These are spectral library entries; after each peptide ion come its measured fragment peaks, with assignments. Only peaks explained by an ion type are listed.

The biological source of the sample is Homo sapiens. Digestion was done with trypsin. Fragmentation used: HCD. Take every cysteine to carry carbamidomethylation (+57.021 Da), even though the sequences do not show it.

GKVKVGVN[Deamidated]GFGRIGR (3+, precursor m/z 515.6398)
120.081	31	Imm-F
169.097	14	b2-17
175.119	24	y1
186.124	48	b2
267.181	19	b3-18
268.165	22	b3-17
285.192	24	b3
381.722	100	y7^2
439.236	32	y8^2
517.281	42	y10^2
566.814	61	y11^2
630.862	46	y12^2
680.400	26	y13^2
Est. probability: 0.99

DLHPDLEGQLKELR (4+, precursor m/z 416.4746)
101.072	12	Imm-Q
102.056	38	Imm-E
110.072	100	Imm-H
175.119	53	y1
186.087	27	GQ internal
201.123	56	a2
213.087	23	PD internal
251.150	16	LH internal
288.203	59	y2
348.166	14	b3-18
350.145	12	HPD internal
366.177	31	b3
385.231	11	y6-17^2
422.257	36	y7^2
477.772	34	y8-18^2
486.778	16	y8^2
545.342	51	y4
578.256	27	b5
658.426	39	y5
843.505	16	y7
Est. probability: 0.99

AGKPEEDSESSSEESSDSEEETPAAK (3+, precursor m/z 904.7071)
102.055	15	Imm-E
129.102	60	y1-18
147.112	11	y1
157.060	6	SS-18 internal
175.071	6	SS internal
186.123	21	GK internal
199.071	13	SE-18 internal
217.081	18	SE internal
218.149	18	y2
240.133	6	b3-17
241.081	6	EE-18 internal
257.160	11	b3
259.092	11	EE internal
289.186	5	y3
328.113	6	SEE-18 internal
346.123	13	SEE internal
386.239	100	y4
471.171	9	PEED internal
487.286	28	y5
612.298	6	b6
616.328	18	y6
658.267	7	b13-18^2
687.245	5	PEEDSE internal
731.793	8	b14^2
745.370	26	y7
874.413	17	y8
943.395	16	b9
961.445	29	y9
1030.429	11	b10
1076.472	25	y10
1117.461	11	b11
1163.504	25	y11
1204.494	8	b12
1250.535	28	y12
1333.534	9	b13
1379.578	10	y13
1462.580	7	b14
Est. probability: 0.99

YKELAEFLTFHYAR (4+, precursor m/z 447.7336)
102.055	20	Imm-E
110.071	22	Imm-H
120.081	100	Imm-F
136.075	39	Imm-Y
175.119	18	y1
215.139	9	LT internal
221.128	16	TF-28 internal
231.112	11	TF-18 internal
233.164	21	FL-28 internal
246.155	10	y2
249.123	13	TF internal
261.159	8	FL internal
273.642	37	y4^2
285.133	8	FH internal
292.164	8	b2
347.176	15	y5^2
386.181	8	TFH internal
397.700	20	y6^2
409.218	38	y3
421.208	9	b3
454.242	14	y7^2
546.277	43	y4
693.343	31	y5
794.391	42	y6
Est. probability: 0.99